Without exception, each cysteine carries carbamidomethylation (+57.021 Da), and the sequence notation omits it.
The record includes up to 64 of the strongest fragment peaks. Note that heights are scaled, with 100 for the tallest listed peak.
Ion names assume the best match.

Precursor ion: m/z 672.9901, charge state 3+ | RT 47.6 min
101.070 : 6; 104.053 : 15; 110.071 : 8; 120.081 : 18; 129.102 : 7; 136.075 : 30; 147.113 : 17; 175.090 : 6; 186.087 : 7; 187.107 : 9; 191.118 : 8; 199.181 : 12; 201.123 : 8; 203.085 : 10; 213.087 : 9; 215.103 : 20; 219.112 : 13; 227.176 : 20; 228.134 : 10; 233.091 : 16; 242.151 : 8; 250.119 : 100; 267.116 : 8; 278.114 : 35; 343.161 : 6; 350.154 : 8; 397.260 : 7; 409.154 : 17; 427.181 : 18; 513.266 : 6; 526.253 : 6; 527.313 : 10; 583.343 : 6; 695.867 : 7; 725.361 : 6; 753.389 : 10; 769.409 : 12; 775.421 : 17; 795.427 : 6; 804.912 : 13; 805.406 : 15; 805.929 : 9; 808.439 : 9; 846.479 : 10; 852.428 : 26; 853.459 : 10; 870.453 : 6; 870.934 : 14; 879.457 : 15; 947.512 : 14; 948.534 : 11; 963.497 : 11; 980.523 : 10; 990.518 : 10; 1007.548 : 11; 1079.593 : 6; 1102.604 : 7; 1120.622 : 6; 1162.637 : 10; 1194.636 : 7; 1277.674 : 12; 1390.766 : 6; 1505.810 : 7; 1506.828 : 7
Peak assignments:
- 250.119: a2
- 278.114: b2
- 136.075: imm Y
- 120.081: imm F
- 147.113: y1
- 775.421: y6
- 409.154: b3
- 104.053: imm M
- 947.512: y8
- 804.912: y14++
- 527.313: y4
- 350.154: internal MAF
- 110.071: imm H
- 129.102: y1-H2O
- 695.867: y12++
- 101.070: imm Q
Hits:
  NYMAFLDSQTATFSRHK: high, 90%
Chemical formula: C89H133N25O27S | Theoretical neutral mass: 2015.9523 Da | Precursor mass error: -1.9 ppm | Share of listed intensity explained: 40% | Bond coverage: 7 of 16 | Source protein: Elongator complex protein 1 (ELP1, O95163) | Residues: 1119-1135 | Neutral mass: 2015.948 Da | Order not fixed by the main ion series: N1-Y2, A4-F5, L6-Q9, T10-A11, T12-F13, S14-H16

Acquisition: Sample species: Homo sapiens. The digestion used trypsin. Acquired with HCD fragmentation.